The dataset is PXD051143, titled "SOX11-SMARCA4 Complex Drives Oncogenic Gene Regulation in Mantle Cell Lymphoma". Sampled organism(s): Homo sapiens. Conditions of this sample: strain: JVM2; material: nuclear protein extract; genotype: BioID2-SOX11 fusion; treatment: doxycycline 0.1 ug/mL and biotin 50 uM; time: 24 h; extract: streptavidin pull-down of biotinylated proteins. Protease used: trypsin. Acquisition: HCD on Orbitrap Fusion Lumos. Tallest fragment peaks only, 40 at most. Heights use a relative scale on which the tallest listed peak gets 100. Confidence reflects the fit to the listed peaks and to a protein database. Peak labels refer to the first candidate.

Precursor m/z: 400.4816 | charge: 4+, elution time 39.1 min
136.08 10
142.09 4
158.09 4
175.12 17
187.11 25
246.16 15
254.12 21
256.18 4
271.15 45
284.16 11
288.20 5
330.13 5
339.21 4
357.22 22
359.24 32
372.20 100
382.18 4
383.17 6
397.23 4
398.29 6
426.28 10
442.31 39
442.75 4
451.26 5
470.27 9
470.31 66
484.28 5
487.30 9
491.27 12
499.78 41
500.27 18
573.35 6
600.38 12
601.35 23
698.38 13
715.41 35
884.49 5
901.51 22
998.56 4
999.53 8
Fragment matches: 175.12: y1, 246.16: y2, 359.24: y3, 487.30: y4, 600.38: y5, 715.41: y6, 901.51: y7, 451.26: y7^2, 998.56: y8, 499.78: y8^2, 256.18: b2, 357.22: b3, 470.31: b4, 601.35: b5, 999.53: b8, 500.27: b8^2, 158.09: y1-NH3, 470.27: y4-NH3, 698.38: y6-NH3, 442.75: y7-NH3^2, 339.21: b3-H2O, 442.31: a4, 573.35: a5, 284.16: int(PK[Carboxymethyl])
Proposed peptide: RVTIMPK[Carboxymethyl]DIQLAR
Confidence: 75%